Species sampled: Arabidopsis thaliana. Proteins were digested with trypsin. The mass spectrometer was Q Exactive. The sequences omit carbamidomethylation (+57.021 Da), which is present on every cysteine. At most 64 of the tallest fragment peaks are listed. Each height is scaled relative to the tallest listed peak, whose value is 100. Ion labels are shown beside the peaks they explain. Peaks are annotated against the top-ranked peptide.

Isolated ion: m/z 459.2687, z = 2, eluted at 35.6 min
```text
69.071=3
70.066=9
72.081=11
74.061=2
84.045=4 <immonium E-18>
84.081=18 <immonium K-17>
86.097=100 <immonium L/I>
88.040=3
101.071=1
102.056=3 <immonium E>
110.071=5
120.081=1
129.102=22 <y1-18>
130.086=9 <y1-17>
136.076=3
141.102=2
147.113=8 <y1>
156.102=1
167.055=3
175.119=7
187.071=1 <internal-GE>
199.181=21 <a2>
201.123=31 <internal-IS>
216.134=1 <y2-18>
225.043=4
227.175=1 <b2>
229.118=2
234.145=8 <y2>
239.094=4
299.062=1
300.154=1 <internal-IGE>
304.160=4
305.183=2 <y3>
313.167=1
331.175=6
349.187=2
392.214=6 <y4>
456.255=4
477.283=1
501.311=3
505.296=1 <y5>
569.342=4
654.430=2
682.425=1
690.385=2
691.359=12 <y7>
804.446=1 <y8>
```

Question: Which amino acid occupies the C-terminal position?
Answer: Lysine (K)

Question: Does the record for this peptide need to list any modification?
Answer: No.

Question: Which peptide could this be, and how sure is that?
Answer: IIGEISASK, confident

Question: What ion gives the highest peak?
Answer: m/z: 86.097 | Ion: immonium L/I | Description: the immonium ion of leucine or isoleucine

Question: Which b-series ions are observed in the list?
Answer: b2.

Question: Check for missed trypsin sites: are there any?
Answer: There are none.

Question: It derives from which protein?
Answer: CBS domain-containing protein CBSX6 (CBSX6, Q8GZA4), residues 261 to 269 (other genes whose proteins hold it: 3).